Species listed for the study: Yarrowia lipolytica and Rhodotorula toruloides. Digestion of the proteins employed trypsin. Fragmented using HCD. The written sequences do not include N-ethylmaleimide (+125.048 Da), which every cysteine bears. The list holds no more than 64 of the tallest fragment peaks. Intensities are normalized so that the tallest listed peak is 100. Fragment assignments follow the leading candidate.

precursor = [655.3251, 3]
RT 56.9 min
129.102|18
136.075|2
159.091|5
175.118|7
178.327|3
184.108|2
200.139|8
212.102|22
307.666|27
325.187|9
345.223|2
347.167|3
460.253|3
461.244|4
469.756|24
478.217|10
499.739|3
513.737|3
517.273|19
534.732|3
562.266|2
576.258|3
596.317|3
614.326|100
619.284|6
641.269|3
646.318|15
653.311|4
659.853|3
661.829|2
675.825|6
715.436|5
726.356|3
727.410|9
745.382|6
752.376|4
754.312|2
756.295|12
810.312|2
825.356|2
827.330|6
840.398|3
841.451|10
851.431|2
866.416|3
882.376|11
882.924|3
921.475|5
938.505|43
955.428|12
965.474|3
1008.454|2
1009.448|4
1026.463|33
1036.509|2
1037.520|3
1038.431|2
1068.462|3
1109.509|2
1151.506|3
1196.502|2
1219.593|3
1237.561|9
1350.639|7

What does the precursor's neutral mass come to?
That works out to 1962.953 Da: (m/z − 1.00728) × 3.

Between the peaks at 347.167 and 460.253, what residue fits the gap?
Taking the difference yields 113.086, in agreement with leucine or isoleucine (L/I), residue mass 113.084.

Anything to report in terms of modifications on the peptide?
No reportable modification.

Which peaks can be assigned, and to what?
175.118 → y1
347.167 → y3
460.253 → y4
517.273 → y5
614.326 → y6
307.666 → y6++
727.410 → y7
841.451 → y8
938.505 → y9
469.756 → y9++
882.924 → y17++
200.139 → b2
726.356 → b7
840.398 → b8
955.428 → b9
478.217 → b9++
1026.463 → b10
513.737 → b10++
562.266 → b11++
1237.561 → b12
619.284 → b12++
1350.639 → b13
675.825 → b13++
596.317 → y6-H2O
921.475 → y9-NH3
461.244 → y9-NH3++
1008.454 → b10-H2O
184.108 → PN-CO internal
212.102 → PN internal
325.187 → PNL internal
641.269 → PEGGWN internal
159.091 → Imm-W

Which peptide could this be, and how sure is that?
{"AKPEGGWNDAPNLPGLGDR": "99%"}

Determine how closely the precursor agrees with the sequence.
The deviation from the calculated m/z of 655.3255 is -0.7 ppm.

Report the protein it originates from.
Protein transport protein SEC31 (RHTO0S_14e04280g, A0A061BHW5, Rhodotorula toruloides), residues 1193 to 1211; the same sequence is also encoded elsewhere (other genes: 2).

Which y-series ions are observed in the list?
y1, y3, y4, y5, y6, y7, y8, y9 and y17.